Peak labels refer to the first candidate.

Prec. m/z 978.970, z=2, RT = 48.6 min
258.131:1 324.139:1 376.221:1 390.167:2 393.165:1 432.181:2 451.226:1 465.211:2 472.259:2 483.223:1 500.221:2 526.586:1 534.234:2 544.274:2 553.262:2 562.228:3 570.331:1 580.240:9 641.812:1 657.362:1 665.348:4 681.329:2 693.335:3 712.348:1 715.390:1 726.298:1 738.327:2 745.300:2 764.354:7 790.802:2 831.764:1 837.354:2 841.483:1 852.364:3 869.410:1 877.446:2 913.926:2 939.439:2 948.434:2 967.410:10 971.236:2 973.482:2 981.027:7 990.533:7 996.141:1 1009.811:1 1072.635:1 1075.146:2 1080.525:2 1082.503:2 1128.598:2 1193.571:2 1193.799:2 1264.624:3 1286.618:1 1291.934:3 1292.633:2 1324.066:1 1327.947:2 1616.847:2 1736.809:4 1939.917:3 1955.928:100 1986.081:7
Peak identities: y4 (553.262), y5 (681.329), y6 (738.327), y8 (967.410), y10 (1193.571), y11 (1264.624), b4 (465.211), b5 (580.240), b6 (693.335), b7 (764.354), b8 (877.446), b9 (990.533), b5-H2O (562.228), int(PFDIA) (544.274), int(PFDIAL) (657.362)
Top candidate: YGPFDIALIDNGQYNEK - 0.99
Elemental formula: C89H129N21O29
Intensity explained: 23%
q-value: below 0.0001
Organism: Flavobacterium johnsoniae
Measured neutral mass: 1955.925 Da

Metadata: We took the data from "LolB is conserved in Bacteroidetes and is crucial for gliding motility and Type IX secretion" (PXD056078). This one is from Flavobacterium johnsoniae. The proteins were cleaved with trypsin. Acquired on timsTOF Pro.